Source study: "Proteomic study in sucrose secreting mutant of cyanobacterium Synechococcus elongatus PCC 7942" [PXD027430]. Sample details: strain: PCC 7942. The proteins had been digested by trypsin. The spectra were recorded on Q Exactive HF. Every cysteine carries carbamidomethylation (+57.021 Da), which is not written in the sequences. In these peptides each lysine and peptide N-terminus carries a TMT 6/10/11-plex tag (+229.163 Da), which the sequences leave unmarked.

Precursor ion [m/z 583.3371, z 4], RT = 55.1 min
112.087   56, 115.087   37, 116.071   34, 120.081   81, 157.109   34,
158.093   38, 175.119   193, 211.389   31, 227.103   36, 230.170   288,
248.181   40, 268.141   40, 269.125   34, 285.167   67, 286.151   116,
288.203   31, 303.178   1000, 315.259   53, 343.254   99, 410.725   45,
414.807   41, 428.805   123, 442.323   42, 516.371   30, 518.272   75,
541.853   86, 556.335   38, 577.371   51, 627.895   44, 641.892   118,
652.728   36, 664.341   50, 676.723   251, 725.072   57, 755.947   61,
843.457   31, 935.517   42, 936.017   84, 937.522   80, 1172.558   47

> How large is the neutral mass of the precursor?
2329.319 Da = 4 × (m/z − 1.00728).

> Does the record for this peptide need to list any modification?
No, nothing to report.

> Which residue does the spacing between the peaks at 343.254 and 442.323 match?
A difference of 99.069 is observed; it matches valine (V), residue mass 99.068.

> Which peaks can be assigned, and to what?
175.119 y1
303.178 y2
664.341 y5
410.725 y6(2+)
343.254 b1
442.323 b2
428.805 b4(2+)
541.853 b6(2+)
577.371 b7(2+)
641.892 b8(2+)
755.947 b10(2+)
556.335 b11(3+)
676.723 b14(3+)
157.109 y1-18
158.093 y1-17
285.167 y2-18
286.151 y2-17
315.259 a1
227.103 int. PE
518.272 int. DRFV
112.087 imm. R-17
120.081 imm. F
230.170 intact tag

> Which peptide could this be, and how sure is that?
LVGKPEAEIDRFVDQR [confident, 99%]

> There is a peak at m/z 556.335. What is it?
What appears at m/z 556.335 is b11(3+), namely the first 11 residues (LVGKPEAEIDR), charge 3+.

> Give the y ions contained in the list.
y1, y2, y5 and y6.

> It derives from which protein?
Uncharacterized protein (Synpcc7942_2469, Q31KC0), residues 181 to 196 (shared; other genes: 1).